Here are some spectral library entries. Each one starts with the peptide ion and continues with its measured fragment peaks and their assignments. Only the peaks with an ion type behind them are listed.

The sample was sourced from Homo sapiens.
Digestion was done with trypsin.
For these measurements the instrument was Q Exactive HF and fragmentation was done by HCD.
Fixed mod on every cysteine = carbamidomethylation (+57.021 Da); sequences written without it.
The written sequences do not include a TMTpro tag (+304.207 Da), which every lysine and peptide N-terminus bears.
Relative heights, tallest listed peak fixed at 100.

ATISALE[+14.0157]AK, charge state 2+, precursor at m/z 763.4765
305.215 56 whole tag
348.257 21 a1
376.252 68 b1
451.321 100 y1
459.290 7 b2-H2O
477.300 49 b2
522.358 58 y2
562.392 12 a3
572.374 12 b3-H2O
590.384 39 b3
659.403 8 b4-H2O
665.416 39 y3
677.417 35 b4
720.460 6 a5
730.443 18 b5-H2O
748.454 48 b5
754.472 10 precursor-H2O++
754.962 10 precursor-NH3++
778.502 30 y4
833.540 8 a6
849.542 17 y5
861.538 55 b6
936.571 41 y6
1004.598 37 b7
1049.657 11 y7
1075.635 26 b8
1150.704 19 y8
Chance of being right: 90%

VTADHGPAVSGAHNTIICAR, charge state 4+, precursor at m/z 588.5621
110.072 100 Imm-H
141.102 4 internal PA-CO
155.082 4 internal GP
169.097 7 internal PA
175.119 7 y1
195.088 3 internal HG
226.119 8 internal GPA
246.156 2 y2
252.110 3 internal HN
268.166 2 internal PAV
305.215 2 whole tag
353.158 2 internal HNT
376.288 2 a1
389.160 4 y3-NH3
404.283 7 b1
405.726 3 b5-H2O++
406.188 6 y3
414.731 9 b5++
443.242 9 b6++
491.769 2 b7++
492.757 3 y8++
493.260 3 y8++ isotope
505.330 4 b2
519.271 14 y4
527.287 7 b8++
540.280 2 b14+++
576.371 4 b3
576.822 4 b9++
600.303 2 y11++
611.333 2 b10-H2O++
611.835 2 b10-H2O++ isotope
632.356 10 y5
639.843 4 b11-H2O++
640.344 4 b11-H2O++ isotope
648.849 4 b11++
649.349 6 b17+++
684.367 6 b12++
684.868 9 b12++ isotope
691.396 39 b4
733.405 15 y6
828.457 3 b5
830.424 4 y7-NH3
847.447 19 y7
885.478 3 b6
984.506 5 y8
1112.565 3 y10
1182.577 2 y11-NH3
1199.595 6 y11
1200.599 7 y11 isotope
Chance of being right: 99%

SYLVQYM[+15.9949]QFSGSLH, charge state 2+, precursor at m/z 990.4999
101.072 5 Imm-Q
110.072 45 Imm-H
120.081 7 Imm-F
136.076 17 Imm-Y
156.077 100 y1
228.134 4 internal VQ
232.093 2 internal SGS
251.150 4 y2-H2O
269.161 16 y2
276.102 3 internal M[+15.9949]Q
292.129 2 internal QY
305.215 9 whole tag
311.106 2 internal YM[+15.9949]
356.193 5 y3
392.247 13 b1
413.215 10 y4
439.165 6 internal QYM[+15.9949]
500.247 12 y5
527.315 4 a2
555.310 17 b2
640.402 7 a3
647.316 6 y6
668.395 35 b3
739.471 4 a4
757.365 2 y7-H2O
758.345 4 y7-NH3
767.464 42 b4
775.373 2 y7
858.415 4 y8-CH4SO
867.526 3 a5
895.523 37 b5
958.501 6 precursor-CH4SO++
1021.478 3 y9-CH4SO
1030.591 4 a6
1058.586 16 b6
1141.623 7 b7-CH4SO
1205.616 5 b7
1248.598 2 y11-CH4SO
1269.685 4 b8-CH4SO
Chance of being right: 99%

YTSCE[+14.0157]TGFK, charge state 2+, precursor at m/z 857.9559
305.215 72 whole tag
440.284 49 a1
451.321 100 y1
468.279 97 b1
541.331 6 a2
569.326 41 b2
598.390 28 y2
628.365 6 a3
638.348 6 b3-H2O
655.411 69 y3
656.353 24 b3
756.459 50 y4
788.395 20 a4
798.379 6 b4-H2O
816.389 40 b4
848.942 6 precursor-H2O++
899.517 21 y5
931.453 13 a5
959.450 38 b5
1032.504 8 a6
1042.484 6 b6-H2O
1059.552 17 y6
1060.492 29 b6
1099.503 6 b7-H2O
1117.518 28 b7
1146.580 25 y7
1236.590 16 a8
1247.628 30 y8
1264.579 20 b8
Chance of being right: 90%